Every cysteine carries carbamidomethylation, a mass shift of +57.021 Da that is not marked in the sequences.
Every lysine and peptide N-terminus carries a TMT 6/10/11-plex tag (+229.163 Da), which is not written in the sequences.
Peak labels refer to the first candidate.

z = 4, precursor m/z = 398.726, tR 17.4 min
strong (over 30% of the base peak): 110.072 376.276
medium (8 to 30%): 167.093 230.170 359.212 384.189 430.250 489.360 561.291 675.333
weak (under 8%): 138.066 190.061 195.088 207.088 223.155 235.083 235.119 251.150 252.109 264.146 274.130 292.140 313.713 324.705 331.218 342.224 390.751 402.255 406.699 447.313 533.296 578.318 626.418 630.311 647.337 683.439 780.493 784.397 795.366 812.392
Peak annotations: 376.276 y1+; 489.360 y2+; 626.418 y3+; 313.713 y3++; 683.439 y4+; 342.224 y4++; 780.493 y5+; 390.751 y5++; 359.212 b1+; 430.250 b2+; 561.291 b3+; 675.333 b4+; 812.392 b5+; 406.699 b5++; 795.366 b5-NH3+; 331.218 a1+; 402.255 a2+; 533.296 a3+; 647.337 a4+; 784.397 a5+; 167.093 internal-GH-CO; 195.088 internal-GH; 223.155 internal-HL-CO; 235.119 internal-HP; 251.150 internal-HL; 252.109 internal-NH; 292.140 internal-HPG; 110.072 immonium H; 230.170 whole tag
Peptide: EAMNHPGHLK
Estimated confidence: very strong, 99%
Runners-up: -
Mods: only the fixed ones; Formula: C64[13C]8H116N18[15N]2O18S; Monoisotopic mass: 1590.8706 Da; Bond coverage: 9 of 9; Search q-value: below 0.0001; Protein: Dihydrofolate reductase (DHFR, P00374); Position in protein: 124-133; Organism: Homo sapiens; Residues the ladder does not order: none

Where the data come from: The specimen is from Homo sapiens. Sample details: run type: fraction series; material: cells; fraction: 4. Enzyme used for proteolysis: trypsin. Spectra from Q Exactive HF, fragmentation method HCD.